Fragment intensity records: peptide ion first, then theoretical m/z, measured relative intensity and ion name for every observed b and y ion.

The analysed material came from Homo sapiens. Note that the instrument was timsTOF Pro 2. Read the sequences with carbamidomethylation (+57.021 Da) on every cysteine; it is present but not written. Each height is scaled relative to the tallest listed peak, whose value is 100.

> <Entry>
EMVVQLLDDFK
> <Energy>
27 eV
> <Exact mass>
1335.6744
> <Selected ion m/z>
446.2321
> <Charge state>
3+
#mz;Abundance;annotation
294.181;52;y2
409.208;40;y3
459.227;37;b4
637.319;100;y5
700.370;21;b6
750.403;40;y6
878.462;41;y7
END

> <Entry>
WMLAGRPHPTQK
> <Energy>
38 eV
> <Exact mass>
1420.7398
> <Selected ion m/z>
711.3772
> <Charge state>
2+
#mz;Abundance;annotation
275.171;94;y2
431.211;84;b3
473.272;81;y4
502.248;58;b4
610.331;75;y5
707.383;41;y6
715.371;37;b6
863.485;48;y7
920.506;100;y8
949.482;99;b8
991.543;29;y9
1104.627;31;y10
1147.583;63;b10
1235.668;39;y11
END

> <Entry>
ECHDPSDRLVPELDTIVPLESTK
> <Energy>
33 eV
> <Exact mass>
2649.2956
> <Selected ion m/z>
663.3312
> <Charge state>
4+
#mz;Abundance;annotation
337.690;81;y6²⁺
464.235;30;y4
542.166;49;b4
577.319;57;y5
605.269;86;b10²⁺
674.372;63;y6
718.317;43;b12²⁺
773.440;100;y7
774.859;56;b13²⁺
832.373;32;b14²⁺
882.896;80;b15²⁺
886.524;40;y8
939.439;54;b16²⁺
1209.532;32;b10
END

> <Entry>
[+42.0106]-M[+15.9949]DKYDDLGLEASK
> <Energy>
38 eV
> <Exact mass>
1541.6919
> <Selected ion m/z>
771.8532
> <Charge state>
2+
#mz;Abundance;annotation
234.145;100;y2
305.182;86;y3
434.225;76;y4
596.238;92;b4
604.330;88;y6
711.265;90;b5
717.414;82;y7
826.292;97;b6
832.441;25;y8
939.376;66;b7
947.468;58;y9
1110.531;55;y10
1238.626;41;y11
1396.594;58;b12
END